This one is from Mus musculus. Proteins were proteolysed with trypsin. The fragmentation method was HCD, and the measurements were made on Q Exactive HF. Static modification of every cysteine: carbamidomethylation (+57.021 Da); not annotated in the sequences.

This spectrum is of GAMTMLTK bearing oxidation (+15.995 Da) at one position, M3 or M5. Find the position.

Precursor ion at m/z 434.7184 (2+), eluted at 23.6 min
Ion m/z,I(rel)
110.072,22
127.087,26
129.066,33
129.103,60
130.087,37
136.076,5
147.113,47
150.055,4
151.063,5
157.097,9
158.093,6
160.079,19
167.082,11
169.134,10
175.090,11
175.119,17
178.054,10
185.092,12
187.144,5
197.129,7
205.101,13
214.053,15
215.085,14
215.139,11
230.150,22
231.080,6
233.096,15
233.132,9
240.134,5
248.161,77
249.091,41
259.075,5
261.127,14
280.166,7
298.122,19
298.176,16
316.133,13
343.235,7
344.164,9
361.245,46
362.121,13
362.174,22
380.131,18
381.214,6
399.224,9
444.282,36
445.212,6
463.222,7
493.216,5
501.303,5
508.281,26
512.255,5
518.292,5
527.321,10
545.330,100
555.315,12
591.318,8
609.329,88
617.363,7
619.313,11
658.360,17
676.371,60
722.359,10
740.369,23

The modified site is M5, giving GAMTM[+15.9949]LTK. Take y4 at 508.281 and y5 at 609.329: this evidence fits M5 and not M3.

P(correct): 0.99
Explained peaks: 129.066 b2; 129.103 y1-H2O; 130.087 y1-NH3; 147.113 y1; 230.150 y2-H2O; 248.161 y2; 343.235 y3-H2O; 361.245 y3; 362.121 MTM[+15.9949]-H2O internal; 362.174 y6-NH3 2+; 380.131 MTM[+15.9949] internal; 444.282 y4-CH4SO; 463.222 TM[+15.9949]LT internal; 493.216 MTM[+15.9949]L internal; 508.281 y4; 545.330 y5-CH4SO; 591.318 y5-H2O; 609.329 y5; 676.371 y6-CH4SO; 722.359 y6-H2O; 740.369 y6